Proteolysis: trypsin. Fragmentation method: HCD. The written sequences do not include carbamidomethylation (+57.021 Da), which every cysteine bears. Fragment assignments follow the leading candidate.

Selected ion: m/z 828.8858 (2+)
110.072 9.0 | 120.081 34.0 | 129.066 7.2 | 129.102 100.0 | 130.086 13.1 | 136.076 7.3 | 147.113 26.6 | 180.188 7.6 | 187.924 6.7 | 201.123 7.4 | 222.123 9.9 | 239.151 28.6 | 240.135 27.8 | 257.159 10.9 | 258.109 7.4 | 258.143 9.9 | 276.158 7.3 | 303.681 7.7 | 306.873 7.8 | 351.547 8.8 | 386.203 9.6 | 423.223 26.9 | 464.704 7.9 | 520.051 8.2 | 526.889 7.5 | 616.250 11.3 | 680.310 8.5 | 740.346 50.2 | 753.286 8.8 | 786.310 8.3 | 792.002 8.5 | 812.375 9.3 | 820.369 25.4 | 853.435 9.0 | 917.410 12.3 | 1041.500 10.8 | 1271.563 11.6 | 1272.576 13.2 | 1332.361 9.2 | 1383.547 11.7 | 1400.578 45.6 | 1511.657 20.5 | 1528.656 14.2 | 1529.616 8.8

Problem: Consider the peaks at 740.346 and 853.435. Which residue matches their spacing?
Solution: The two peaks differ by 113.089; this matches leucine or isoleucine (L/I), residue mass 113.084.

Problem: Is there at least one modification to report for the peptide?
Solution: No.

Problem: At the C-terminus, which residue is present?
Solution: Residue: lysine (K).

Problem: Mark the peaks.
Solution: 147.113 [y1+]; 276.158 [y2+]; 423.223 [y3+]; 740.346 [y6+]; 853.435 [y7+]; 1041.500 [y9+]; 1271.563 [y11+]; 1400.578 [y12+]; 1528.656 [y13+]; 257.159 [b2+]; 386.203 [b3+]; 616.250 [b5+]; 917.410 [b8+]; 129.102 [y1-H2O+]; 130.086 [y1-NH3+]; 258.143 [y2-H2O+]; 1511.657 [y13-NH3+]; 239.151 [b2-H2O+]; 240.135 [b2-NH3+]; 820.369 [prec-NH3++]; 201.123 [int. IS]; 258.109 [int. QE]; 120.081 [imm. F]; 1272.576 [y11+ 13C]

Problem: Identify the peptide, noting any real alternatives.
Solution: KQEDDSTISTEFEK
Probability: 99%

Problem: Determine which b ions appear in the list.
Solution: b2, b3, b5 and b8.

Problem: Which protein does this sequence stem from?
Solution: Sentrin-specific protease 7 (SENP7, Q9BQF6), residues 328 to 341.

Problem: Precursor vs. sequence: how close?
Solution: The m/z should be 828.8836 in theory, so the error is +2.7 ppm.

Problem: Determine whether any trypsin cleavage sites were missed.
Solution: The number of missed sites is 1: after K1.